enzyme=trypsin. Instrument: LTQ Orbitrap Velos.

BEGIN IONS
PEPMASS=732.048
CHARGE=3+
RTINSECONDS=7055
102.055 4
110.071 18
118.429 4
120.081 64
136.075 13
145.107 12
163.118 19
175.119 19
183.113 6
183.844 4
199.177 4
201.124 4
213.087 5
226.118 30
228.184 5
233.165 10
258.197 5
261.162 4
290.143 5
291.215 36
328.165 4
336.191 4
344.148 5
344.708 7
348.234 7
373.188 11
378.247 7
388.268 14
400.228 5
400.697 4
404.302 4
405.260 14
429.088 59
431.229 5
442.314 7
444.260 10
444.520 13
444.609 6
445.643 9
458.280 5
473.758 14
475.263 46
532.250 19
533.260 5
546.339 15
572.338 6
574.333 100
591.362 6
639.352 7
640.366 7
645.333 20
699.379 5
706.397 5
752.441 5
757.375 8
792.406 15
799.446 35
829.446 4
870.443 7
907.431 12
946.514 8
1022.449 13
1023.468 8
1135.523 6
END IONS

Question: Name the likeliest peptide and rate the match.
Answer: [iTRAQ4plex]-TTQVPQFILDDFIQNDR
Posterior probability: 0.99

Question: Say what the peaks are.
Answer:
120.081  F immonium
175.119  y1+
226.118  int(PQ)
233.165  int(FI-CO)
261.162  int(FI)
290.143  y2+
344.148  int(LDD)
373.188  int(PQF)
475.263  b3+
532.250  y4+
546.339  a4+
574.333  b4+
645.333  y5+
792.406  y6+
799.446  b6+
907.431  y7+
946.514  b7+
1022.449  y8+
1135.523  y9+